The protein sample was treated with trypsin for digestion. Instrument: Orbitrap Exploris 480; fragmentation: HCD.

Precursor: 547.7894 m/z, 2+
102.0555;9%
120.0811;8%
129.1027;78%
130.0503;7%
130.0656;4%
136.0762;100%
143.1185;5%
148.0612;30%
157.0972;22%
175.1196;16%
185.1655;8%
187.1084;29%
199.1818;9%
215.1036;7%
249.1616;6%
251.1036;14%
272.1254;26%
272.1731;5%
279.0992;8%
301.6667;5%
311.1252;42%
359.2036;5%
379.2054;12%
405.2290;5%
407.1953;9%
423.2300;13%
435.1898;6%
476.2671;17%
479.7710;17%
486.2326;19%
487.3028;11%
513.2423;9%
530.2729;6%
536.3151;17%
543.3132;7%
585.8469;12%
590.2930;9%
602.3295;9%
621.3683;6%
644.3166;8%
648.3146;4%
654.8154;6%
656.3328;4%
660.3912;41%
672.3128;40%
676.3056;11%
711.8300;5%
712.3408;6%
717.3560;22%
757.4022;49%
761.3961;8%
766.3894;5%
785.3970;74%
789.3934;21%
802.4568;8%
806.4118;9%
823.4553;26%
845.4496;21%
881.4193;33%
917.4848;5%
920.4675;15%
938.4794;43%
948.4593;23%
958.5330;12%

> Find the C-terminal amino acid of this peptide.
R (arginine).

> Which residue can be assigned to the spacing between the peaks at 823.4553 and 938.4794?
The observed gap, 115.0241, agrees with the residue mass of aspartate (D), 115.0269.

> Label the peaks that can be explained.
175.1196 y1; 405.2290 y3; 476.2671 y4; 660.3912 y6; 823.4553 y7; 938.4794 y8; 157.0972 b2; 272.1254 b3; 435.1898 b4; 920.4675 b9; 530.2729 y5-NH3; 129.1027 a2; 407.1953 a4; 136.0762 immonium Y

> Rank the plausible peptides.
GVDYIAAMVR [almost certain, 99%]